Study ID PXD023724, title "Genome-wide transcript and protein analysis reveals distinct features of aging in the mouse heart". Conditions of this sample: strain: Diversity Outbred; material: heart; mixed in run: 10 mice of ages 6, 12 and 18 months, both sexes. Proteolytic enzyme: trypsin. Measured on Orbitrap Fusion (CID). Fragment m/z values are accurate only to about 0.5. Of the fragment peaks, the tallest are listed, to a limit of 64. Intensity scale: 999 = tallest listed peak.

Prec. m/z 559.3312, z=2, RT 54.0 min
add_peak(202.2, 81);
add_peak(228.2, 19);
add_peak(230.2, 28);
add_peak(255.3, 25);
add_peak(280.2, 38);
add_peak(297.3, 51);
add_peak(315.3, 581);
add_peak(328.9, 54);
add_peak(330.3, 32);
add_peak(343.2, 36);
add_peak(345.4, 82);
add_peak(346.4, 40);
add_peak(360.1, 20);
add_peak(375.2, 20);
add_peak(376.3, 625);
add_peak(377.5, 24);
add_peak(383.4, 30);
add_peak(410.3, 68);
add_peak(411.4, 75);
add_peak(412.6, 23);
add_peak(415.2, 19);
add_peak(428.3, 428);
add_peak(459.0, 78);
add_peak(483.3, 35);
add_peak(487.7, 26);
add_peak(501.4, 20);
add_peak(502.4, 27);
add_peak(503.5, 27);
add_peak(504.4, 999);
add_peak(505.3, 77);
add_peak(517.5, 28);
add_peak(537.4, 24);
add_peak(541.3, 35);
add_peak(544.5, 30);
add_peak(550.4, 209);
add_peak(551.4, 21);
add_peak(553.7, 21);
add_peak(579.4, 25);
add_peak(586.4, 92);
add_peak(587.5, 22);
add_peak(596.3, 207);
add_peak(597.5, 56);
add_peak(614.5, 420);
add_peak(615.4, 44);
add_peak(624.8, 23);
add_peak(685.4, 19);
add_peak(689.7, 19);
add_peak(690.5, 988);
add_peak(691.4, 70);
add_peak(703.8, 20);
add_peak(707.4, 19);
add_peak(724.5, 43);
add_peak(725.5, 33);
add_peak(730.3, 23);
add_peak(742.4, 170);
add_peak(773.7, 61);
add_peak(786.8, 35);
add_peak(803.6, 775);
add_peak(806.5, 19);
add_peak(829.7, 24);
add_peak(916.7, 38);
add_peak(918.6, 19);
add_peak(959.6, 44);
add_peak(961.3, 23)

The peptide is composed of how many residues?
It has 7 residues.

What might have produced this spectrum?
NSILWQK[TMT6plex], probability 0.99

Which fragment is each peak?
  202.2 b2
  297.3 b3-H2O
  315.3 b3
  376.3 y1
  377.5 y1 M+1
  410.3 b4-H2O
  428.3 b4
  504.4 y2
  505.3 y2 M+1
  550.4 precursor-H2O^2
  586.4 a5
  596.3 b5-H2O
  614.5 b5
  615.4 b5 M+1
  690.5 y3
  691.4 y3 M+1
  724.5 b6-H2O
  742.4 b6
  803.6 y4
  916.7 y5

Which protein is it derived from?
Titin (Ttn, A2ASS6), residues 28501 to 28507.

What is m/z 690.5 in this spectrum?
m/z 690.5 corresponds to y3, i.e. the last 3 residues (WQK), charge 1+.

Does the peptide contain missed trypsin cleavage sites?
Count: 0.